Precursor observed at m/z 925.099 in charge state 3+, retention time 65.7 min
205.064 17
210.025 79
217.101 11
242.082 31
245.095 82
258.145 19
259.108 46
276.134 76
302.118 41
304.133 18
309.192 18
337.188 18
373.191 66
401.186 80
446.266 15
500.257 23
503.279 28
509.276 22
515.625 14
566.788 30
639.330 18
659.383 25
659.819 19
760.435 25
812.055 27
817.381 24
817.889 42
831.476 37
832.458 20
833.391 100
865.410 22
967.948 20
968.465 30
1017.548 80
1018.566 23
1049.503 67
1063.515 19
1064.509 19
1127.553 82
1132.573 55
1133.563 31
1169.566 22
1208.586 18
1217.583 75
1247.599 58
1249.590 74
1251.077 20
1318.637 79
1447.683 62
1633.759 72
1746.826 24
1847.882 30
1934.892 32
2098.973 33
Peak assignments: 205.064: int(M[Oxidation]G) | 217.101: int(PM[Oxidation]-CO) | 245.095: int(PM[Oxidation]) | 258.145: y2-H2O | 259.108: b2-NH3 | 276.134: b2 | 302.118: int(PM[Oxidation]G) | 304.133: int(M[Oxidation]GV) | 373.191: b3 | 401.186: int(PM[Oxidation]GV) | 446.266: y4 | 503.279: y5 | 509.276: y9^2 | 566.788: y10^2 | 659.383: y6 | 659.819: y12^2 | 760.435: y7 | 817.381: y14^2 | 817.889: y14^2 isotope | 831.476: y8 | 833.391: y22^3 | 865.410: y15-NH3^2 | 967.948: y17^2 | 1017.548: y9 | 1049.503: y18^2 | 1127.553: y20^2 | 1132.573: y10 | 1247.599: y11 | 1249.590: b22^2 | 1318.637: y12 | 1447.683: y13 | 1633.759: y14 | 1746.826: y15 | 1847.882: y16 | 1934.892: y17
Peptide call: FQPM[Oxidation]GVYSTLWEADDWATRGGIEK, 0.99
Molecular formula: C125H181N31O39S; Bonds covered: 19 of 23; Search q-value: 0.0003; Measured neutral mass: 2772.275 Da; Order taken from the database: F1-Q2, G5-V6, G21-I22, E23-K24

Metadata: Sample source (organism): Arabidopsis thaliana. Recorded for this sample: strain: Col-0; material: seedlings; time: 2 weeks old. Peptides were produced with trypsin as the protease. Peptides were fragmented with HCD and the spectra were recorded on Q Exactive.